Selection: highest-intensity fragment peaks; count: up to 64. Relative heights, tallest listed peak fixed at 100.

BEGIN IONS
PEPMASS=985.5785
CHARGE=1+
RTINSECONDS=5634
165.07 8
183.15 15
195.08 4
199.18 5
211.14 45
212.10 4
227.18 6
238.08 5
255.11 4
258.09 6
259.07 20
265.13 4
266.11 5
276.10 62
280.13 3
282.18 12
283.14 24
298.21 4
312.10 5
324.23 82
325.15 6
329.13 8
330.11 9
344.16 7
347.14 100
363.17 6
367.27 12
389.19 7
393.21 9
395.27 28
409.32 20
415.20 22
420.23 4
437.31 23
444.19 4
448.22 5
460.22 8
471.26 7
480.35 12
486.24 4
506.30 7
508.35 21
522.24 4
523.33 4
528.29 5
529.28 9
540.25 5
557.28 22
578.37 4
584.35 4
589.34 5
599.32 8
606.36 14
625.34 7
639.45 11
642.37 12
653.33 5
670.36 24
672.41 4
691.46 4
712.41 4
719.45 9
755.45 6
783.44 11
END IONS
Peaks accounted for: 639.45: y6, 276.10: b2, 347.14: b3, 444.19: b4, 557.28: b5, 670.36: b6, 783.44: b7, 298.21: y3-H2O, 212.10: b2-CH4SO, 283.14: b3-CH4SO, 540.25: b5-NH3, 606.36: b6-CH4SO, 653.33: b6-NH3, 719.45: b7-CH4SO, 529.28: a5, 642.37: a6, 755.45: a7, 282.18: int APL, 324.23: int PLL, 395.27: int APLL, 437.31: int PLLI, 508.35: int PLLIA
Call: M[Oxidation]QAPLLIAL (prob. 99%)
Chemical formula: C45H80N10O12S
Calculated monoisotopic mass: 984.5678 Da
Error: +3.5 ppm
Matched intensity: 59%
From protein: Ganglioside GM2 activator (GM2A, P17900)
Precursor neutral mass: 984.571 Da
Order taken from the database: M1-Q2, A8-L9

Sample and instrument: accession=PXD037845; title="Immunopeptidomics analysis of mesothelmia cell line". The sample is from Homo sapiens. The workflow contained no protease digestion step. Mass spectrometer: Orbitrap Fusion.